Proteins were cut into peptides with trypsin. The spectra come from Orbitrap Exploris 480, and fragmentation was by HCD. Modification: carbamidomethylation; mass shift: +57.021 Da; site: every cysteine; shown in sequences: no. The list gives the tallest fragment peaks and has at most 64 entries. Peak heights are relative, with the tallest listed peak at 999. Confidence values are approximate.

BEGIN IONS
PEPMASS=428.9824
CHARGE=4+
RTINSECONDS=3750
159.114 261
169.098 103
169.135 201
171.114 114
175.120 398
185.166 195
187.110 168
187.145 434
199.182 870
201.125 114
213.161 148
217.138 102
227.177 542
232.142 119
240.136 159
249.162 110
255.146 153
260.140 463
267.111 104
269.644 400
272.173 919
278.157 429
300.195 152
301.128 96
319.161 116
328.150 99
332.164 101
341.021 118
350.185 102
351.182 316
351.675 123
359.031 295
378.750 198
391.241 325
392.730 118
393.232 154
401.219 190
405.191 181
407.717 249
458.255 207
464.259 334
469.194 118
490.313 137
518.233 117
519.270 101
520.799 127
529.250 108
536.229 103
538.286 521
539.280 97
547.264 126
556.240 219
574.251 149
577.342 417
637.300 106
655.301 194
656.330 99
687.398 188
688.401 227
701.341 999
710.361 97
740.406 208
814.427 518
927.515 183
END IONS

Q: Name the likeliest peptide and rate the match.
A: EKGDGSVILIYHEPR
Probability correct: 0.99

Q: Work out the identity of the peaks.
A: 701.341 (y5), 272.173 (y2), 814.427 (y6), 269.644 (y4²⁺), 175.120 (y1), 464.259 (y7²⁺), 407.717 (y6²⁺), 556.240 (b6-H2O), 401.219 (y3), 927.515 (y7), 240.136 (b2-H2O), 255.146 (y2-NH3), 300.195 (internal-SVI), 574.251 (b6), 520.799 (y8²⁺)